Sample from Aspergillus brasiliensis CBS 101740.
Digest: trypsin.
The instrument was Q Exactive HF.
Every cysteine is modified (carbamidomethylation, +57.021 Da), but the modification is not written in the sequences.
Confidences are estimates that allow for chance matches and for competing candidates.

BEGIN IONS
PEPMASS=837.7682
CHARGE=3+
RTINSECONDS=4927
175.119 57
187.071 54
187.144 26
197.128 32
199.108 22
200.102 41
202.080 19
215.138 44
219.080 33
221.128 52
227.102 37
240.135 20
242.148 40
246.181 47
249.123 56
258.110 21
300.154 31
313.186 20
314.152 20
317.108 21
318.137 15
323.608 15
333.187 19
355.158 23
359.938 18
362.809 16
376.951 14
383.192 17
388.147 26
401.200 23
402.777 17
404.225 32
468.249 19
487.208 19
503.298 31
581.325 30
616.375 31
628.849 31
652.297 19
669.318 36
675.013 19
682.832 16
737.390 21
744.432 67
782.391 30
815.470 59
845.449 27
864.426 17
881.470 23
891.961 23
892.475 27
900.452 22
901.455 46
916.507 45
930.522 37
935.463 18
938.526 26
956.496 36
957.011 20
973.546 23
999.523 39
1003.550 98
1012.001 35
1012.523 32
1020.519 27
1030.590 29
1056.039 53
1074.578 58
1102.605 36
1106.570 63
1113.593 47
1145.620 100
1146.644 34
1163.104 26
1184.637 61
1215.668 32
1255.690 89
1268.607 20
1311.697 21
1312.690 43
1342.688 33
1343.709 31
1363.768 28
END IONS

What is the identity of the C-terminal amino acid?
Residue: lysine (K).

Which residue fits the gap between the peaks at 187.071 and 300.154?
A residue mass of 113.084, that of leucine or isoleucine (L/I), matches the observed gap of 113.083.

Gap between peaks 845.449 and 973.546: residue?
It works out to 128.097, which fits lysine (K) (residue mass 128.095).

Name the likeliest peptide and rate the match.
GEITAQEYEKFIEKEIEEVVK
How sure: 0.99

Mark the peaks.
- 246.181: y2+
- 845.449: y7+
- 973.546: y8+
- 1102.605: y9+
- 1215.668: y10+
- 891.961: y14++
- 956.496: y15++
- 1020.519: y16++
- 1056.039: y17++
- 1106.570: y18++
- 1163.104: y19++
- 187.071: b2+
- 300.154: b3+
- 401.200: b4+
- 1012.001: y16-NH3++
- 383.192: b4-H2O+

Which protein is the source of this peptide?
5-methyltetrahydropteroyltriglutamate--homocysteine S-methyltransferase (ASPBRDRAFT_31046, A0A1L9UI03), residues 467 to 487.

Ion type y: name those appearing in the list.
y2, y7, y8, y9, y10, y14, y15, y16, y17, y18 and y19.

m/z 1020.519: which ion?
The identity of the m/z 1020.519 peak is y16++: the last 16 residues (QEYEKFIEKEIEEVVK), charge 2+.